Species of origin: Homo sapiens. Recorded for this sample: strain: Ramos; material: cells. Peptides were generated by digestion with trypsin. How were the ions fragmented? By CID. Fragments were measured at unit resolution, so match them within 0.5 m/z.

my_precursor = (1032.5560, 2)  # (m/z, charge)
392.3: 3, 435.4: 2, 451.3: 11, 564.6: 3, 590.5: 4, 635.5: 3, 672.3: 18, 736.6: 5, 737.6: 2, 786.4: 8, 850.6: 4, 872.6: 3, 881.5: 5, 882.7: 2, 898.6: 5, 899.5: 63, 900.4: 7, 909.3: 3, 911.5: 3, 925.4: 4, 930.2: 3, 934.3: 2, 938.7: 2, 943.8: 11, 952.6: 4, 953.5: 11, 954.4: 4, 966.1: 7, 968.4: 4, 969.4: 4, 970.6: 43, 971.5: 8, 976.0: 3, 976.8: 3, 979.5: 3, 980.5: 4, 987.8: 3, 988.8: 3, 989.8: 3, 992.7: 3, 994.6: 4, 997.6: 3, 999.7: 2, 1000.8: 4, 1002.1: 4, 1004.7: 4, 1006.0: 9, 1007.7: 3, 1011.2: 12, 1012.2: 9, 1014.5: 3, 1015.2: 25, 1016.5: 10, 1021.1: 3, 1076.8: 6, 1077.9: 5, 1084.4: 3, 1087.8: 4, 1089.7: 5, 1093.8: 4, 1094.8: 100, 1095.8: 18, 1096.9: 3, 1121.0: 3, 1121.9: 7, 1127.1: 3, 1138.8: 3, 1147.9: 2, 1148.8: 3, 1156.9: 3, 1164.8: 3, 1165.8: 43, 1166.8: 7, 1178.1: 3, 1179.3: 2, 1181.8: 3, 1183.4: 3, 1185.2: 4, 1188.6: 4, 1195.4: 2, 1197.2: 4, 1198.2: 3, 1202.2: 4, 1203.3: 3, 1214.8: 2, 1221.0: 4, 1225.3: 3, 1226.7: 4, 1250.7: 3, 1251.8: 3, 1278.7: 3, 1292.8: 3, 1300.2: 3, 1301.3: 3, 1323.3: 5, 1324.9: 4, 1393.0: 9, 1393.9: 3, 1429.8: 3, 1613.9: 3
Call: [TMTpro]-SC[Trioxidation]ENLAPFNTALK[TMTpro] (prob. 85%)
Elemental formula: C77[13C]14H148N18[15N]4O29S | Monoisotopic mass: 2063.0854 Da | Intensity explained: 58% | Cleavages seen: 10 of 12 | Taxon: Homo sapiens | Order taken from the database: C2-E3, P7-F8
Ions assigned:
b1	392.3
y1	451.3
y2	564.6
y3	635.5
b3	672.3
y4	736.6
y4 M+1	737.6
b4	786.4
y5	850.6
b5-H2O	881.5
b5-H2O M+1	882.7
b5	899.5
b5 M+1	900.4
b6-H2O	952.6
b6-NH3	953.5
b6-NH3 M+1	954.4
b6	970.6
b6 M+1	971.5
y7-H2O	1076.8
y7	1094.8
y7 M+1	1095.8
y8-H2O	1147.9
y8	1165.8
y8 M+1	1166.8
b8	1214.8
y10	1393.0
y10 M+1	1393.9
b10	1429.8
b12	1613.9